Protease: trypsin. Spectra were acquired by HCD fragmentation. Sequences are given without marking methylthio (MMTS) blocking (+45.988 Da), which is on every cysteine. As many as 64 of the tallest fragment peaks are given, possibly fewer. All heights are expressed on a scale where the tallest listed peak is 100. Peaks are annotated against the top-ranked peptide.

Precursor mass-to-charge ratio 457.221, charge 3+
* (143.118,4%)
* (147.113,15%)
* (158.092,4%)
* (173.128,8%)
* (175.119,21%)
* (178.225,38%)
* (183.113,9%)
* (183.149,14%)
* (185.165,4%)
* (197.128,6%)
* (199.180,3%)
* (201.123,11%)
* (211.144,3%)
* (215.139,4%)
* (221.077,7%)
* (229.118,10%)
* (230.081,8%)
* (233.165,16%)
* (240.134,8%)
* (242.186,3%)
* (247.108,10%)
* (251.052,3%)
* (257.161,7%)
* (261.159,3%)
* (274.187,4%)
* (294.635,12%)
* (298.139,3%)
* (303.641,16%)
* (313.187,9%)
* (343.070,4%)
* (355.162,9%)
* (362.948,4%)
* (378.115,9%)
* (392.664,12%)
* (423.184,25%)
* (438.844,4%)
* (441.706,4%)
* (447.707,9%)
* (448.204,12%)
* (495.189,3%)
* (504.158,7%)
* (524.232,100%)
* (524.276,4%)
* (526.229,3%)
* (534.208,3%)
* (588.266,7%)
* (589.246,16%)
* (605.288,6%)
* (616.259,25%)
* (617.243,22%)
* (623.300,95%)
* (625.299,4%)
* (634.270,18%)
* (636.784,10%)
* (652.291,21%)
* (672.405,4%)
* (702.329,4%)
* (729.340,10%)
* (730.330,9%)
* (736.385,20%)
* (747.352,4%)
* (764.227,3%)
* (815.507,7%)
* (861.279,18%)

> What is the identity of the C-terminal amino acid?
That is arginine (R).

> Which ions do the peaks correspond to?
y1+ +R 175.119
y2+ +V 274.187
y3+ +C 423.184
y4+ +T 524.232
y5+ +V 623.300
y6+ +I 736.385
b2+ +QK 257.161
b5+ +DCI 634.270
b6+ +I 747.352
y1-NH3+ 158.092
y5-H2O+ 605.288
y5-NH3++ 303.641
b2-NH3+ 240.134
b3-NH3+ 355.162
b4-NH3+ 504.158
b5-H2O+ 616.259
b5-NH3+ 617.243
b6-H2O+ 729.340
b6-NH3+ 730.330
int. VT-CO 173.128
int. VT-H2O 183.113
int. VT 201.123
int. TC 251.052
int. DCI 378.115

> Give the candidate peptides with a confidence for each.
QKDCIIVTCVR [99%]

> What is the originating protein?
Probable helicase senataxin (Setx, A2AKX3), residues 2357 to 2367.

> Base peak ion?
m/z 524.232 is assigned as y4+, that is, the last 4 residues (TCVR), charge 1+.

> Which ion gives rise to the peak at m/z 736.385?
Ion y6+ is the peak at m/z 736.385: the last 6 residues (IVTCVR), charge 1+.